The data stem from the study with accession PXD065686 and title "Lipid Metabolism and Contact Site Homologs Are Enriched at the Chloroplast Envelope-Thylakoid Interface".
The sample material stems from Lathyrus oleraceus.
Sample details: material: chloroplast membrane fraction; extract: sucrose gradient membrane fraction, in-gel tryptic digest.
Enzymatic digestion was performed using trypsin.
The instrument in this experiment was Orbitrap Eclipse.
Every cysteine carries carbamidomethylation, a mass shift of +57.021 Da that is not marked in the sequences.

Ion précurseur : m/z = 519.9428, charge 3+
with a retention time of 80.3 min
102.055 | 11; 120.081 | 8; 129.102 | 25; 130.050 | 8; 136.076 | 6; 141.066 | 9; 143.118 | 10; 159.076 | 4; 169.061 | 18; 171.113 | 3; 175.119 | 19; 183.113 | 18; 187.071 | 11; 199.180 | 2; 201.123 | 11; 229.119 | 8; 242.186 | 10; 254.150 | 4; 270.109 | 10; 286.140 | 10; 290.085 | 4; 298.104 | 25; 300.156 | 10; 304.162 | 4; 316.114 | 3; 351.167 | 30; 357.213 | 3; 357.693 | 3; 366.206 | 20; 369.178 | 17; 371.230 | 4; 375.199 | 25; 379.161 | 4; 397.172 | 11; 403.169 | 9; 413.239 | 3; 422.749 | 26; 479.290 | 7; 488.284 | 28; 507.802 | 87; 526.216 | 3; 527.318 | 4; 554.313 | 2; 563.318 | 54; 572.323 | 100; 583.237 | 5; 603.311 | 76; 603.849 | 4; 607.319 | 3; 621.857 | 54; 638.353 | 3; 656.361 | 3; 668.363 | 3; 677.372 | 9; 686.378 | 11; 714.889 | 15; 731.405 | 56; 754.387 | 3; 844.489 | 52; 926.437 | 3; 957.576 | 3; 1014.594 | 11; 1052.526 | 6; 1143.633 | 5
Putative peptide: EGEVEGILKDIAER
Estimated probability: 0.99
Modifications: none; Calculated mass: 1556.8046 Da; Cleavages seen: 13 of 13; Precursor neutral mass: 1556.807 Da; Order taken from the database: none
Peaks accounted for: {"a(1)": 102.055, "int(GI-CO)": 143.118, "a(2)": 159.076, "b(2)-H2O": 169.061, "int(GI)": 171.113, "y(1)": 175.119, "b(2)": 187.071, "int(EV-CO)": 201.123, "int(EV)": 229.119, "int(LK)": 242.186, "int(GEV)": 286.140, "b(3)-H2O": 298.104, "int(EGI)": 300.156, "y(2)": 304.162, "b(3)": 316.114, "int(LKD)": 357.213, "y(6)-NH3^2": 357.693, "y(6)^2": 366.206, "y(3)": 375.199, "b(4)-H2O": 397.172, "int(EGIL)": 413.239, "y(7)^2": 422.749, "y(8)^2": 479.290, "y(4)": 488.284, "y(9)^2": 507.802, "b(5)-H2O": 526.216, "y(10)-H2O^2": 563.318, "y(10)^2": 572.323, "b(6)-H2O": 583.237, "y(5)": 603.311, "y(11)^2": 621.857, "y(12)-H2O^2": 677.372, "y(12)^2": 686.378, "y(13)^2": 714.889, "y(6)": 731.405, "y(7)": 844.489, "y(8)": 957.576, "y(9)": 1014.594, "b(10)-H2O": 1052.526, "y(10)": 1143.633}